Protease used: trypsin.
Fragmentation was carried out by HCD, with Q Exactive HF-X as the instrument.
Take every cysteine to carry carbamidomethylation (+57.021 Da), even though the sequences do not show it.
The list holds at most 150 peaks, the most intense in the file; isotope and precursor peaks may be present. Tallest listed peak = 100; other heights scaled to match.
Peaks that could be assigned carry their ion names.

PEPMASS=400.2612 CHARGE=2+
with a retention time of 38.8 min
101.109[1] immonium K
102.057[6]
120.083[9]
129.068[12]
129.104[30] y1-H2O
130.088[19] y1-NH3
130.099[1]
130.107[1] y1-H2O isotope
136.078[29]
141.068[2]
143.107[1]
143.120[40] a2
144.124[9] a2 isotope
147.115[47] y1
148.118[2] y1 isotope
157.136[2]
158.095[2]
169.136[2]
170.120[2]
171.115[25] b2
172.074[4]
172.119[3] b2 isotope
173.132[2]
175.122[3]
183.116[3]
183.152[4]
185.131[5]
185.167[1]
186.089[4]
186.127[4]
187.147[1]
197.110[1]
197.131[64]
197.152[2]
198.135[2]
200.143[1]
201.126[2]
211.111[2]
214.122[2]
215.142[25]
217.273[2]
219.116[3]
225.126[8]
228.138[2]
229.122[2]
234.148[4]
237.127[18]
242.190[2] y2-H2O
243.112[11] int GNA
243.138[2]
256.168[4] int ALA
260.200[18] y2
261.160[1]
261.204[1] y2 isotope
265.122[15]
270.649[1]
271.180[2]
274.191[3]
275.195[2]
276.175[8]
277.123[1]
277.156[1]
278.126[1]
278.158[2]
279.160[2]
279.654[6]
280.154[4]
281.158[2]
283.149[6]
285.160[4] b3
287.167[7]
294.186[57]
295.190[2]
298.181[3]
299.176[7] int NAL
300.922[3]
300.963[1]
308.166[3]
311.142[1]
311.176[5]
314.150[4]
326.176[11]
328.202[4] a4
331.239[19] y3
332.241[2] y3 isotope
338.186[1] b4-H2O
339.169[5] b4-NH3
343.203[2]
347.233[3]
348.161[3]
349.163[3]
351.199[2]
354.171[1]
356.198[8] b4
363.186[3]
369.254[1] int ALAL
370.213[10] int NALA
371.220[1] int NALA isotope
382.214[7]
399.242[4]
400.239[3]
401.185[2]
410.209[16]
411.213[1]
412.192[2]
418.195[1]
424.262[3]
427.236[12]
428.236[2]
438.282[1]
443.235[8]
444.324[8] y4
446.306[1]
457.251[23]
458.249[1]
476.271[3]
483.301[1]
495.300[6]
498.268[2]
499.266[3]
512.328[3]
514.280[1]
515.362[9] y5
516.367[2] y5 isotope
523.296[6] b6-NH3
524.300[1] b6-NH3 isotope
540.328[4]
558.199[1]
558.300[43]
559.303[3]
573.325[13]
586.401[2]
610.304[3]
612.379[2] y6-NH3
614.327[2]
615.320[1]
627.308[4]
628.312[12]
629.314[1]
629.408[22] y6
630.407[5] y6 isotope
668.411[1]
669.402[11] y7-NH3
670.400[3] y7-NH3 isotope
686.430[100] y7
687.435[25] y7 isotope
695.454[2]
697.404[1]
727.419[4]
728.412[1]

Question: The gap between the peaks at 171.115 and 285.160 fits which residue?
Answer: Observed difference: 114.045. Matching residue: asparagine (N). Residue mass: 114.043.

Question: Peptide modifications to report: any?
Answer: No modifications to list.

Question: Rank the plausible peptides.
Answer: IGNALALK
Certainty: confident

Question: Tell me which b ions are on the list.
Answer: b2, b3 and b4.

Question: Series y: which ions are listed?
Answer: y1, y2, y3, y4, y5, y6 and y7.

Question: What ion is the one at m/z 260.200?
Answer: The signal at m/z 260.200 is annotated y2: the last 2 residues (LK), charge 1+.